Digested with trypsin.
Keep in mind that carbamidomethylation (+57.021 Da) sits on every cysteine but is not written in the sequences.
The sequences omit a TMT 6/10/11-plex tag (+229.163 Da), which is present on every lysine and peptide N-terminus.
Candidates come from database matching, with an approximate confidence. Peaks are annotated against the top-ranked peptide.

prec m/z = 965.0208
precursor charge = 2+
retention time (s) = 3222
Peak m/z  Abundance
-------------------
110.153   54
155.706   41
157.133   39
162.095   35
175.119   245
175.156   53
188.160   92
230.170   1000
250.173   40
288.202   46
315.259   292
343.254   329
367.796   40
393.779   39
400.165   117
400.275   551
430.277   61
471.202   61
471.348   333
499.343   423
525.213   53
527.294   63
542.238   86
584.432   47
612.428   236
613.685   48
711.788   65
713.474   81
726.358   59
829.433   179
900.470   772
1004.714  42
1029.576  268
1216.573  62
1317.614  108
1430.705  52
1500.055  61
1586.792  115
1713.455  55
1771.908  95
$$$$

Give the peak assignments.
230.170 cleaved tag; 900.470 y9; 400.275 b2; 499.343 b3; 471.348 a3; 343.254 b1; 315.259 a1; 1029.576 b9; 175.119 y1; 612.428 b4; 829.433 y8; 400.165 internal PGMN; 1586.792 y17; 1317.614 y14; 542.238 internal PGMNAA; 713.474 b5; 527.294 y5-NH3; 1216.573 y13; 430.277 y4; 471.202 internal PGMNA; 1430.705 y15; 584.432 a4; 288.202 y2

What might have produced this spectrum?
* IGVLTSGGDAPGMNAAIR: near certain, 99%

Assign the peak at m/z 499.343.
The identity of the m/z 499.343 peak is b3: the first 3 residues (IGV), charge 1+.

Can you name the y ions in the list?
y1, y2, y4, y8, y9, y13, y14, y15 and y17.